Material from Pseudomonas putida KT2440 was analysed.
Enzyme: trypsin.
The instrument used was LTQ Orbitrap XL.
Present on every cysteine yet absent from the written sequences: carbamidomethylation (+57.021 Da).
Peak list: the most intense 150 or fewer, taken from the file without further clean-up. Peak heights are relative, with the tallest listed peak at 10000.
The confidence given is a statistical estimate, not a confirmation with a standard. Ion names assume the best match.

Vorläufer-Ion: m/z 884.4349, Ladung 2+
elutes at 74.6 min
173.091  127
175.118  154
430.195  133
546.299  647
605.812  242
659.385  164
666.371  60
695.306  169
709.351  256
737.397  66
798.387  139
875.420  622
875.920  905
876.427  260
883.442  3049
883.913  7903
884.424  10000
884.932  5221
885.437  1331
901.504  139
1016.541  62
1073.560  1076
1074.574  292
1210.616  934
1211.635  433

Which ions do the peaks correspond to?
1073.560 y10, 1210.616 y11, 875.920 precursor-NH3(2+), 546.299 y5, 875.420 precursor-H2O(2+), 876.427 precursor-NH3(2+) M+1, 605.812 y11(2+), 695.306 b6, 659.385 y6, 175.118 y1, 798.387 y14(2+), 901.504 y8, 430.195 b4, 173.091 b2, 1016.541 y9

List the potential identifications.
TAEQQHGDEIIGSVQR
Assignment confidence: 99%